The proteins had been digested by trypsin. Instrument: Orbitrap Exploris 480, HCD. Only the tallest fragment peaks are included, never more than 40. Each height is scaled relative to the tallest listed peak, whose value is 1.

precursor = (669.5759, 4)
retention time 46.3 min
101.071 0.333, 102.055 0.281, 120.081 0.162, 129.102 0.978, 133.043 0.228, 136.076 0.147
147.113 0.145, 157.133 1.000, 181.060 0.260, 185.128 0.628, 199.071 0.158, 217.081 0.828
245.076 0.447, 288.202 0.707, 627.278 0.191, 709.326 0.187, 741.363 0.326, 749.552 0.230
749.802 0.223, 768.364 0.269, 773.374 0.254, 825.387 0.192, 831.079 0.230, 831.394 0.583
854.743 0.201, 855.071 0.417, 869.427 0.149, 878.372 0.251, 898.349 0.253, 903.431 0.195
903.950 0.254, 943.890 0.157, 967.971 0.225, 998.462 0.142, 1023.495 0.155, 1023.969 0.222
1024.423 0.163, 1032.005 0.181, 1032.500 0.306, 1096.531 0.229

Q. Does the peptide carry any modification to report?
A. No, nothing to report.

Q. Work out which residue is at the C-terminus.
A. K, lysine.

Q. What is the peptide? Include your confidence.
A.
1. LAGNQEQEFLKYQQEQGGHQSQK	almost certain

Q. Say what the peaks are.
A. 147.113 -> y1, 869.427 -> y8, 998.462 -> y9, 709.326 -> y12++, 773.374 -> y13++, 1032.005 -> y17++, 1096.531 -> y18++, 854.743 -> y22+++, 185.128 -> b2, 741.363 -> b7, 903.950 -> b15++, 967.971 -> b16++, 129.102 -> y1-H2O, 1023.495 -> y17-NH3++, 157.133 -> a2, 101.071 -> Imm-Q, 102.055 -> Imm-E, 120.081 -> Imm-F, 136.076 -> Imm-Y, 855.071 -> y22+++ 13C, 1032.500 -> y17++ 13C

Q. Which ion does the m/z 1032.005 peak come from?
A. At m/z 1032.005 the ion is y17++, which denotes the last 17 residues (QEFLKYQQEQGGHQSQK), charge 2+.

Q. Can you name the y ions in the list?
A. y1, y8, y9, y12, y13, y17, y18 and y22.

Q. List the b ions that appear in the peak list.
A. b2, b7, b15 and b16.

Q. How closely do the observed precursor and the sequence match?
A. The deviation from the calculated m/z of 669.5757 is +0.4 ppm.